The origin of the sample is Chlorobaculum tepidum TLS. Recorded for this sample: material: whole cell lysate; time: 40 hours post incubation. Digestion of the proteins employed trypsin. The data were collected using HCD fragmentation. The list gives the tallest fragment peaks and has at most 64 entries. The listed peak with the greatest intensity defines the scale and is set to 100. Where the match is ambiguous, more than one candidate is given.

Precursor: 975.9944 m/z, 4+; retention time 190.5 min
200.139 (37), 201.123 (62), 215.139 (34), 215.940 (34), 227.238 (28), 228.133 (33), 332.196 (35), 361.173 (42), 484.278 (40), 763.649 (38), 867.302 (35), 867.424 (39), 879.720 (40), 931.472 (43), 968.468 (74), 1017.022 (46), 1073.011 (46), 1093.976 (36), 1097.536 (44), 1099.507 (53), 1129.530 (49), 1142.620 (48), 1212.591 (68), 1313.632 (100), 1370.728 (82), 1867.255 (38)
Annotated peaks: y_6 867.424, y_7 +T 968.468, y_8 +M 1099.507, y_9 +I 1212.591, y_10 +T 1313.632, b_10 1142.620, b_12 +VE 1370.728, b_18++ 1017.022, int. LT 215.139
Peptide: IYGDRPDLVLVEHPDEALKGADALTIMTEWMVFR
Est. probability: 60%
Runners-up: nothing close
Precursor neutral mass: 3899.948 Da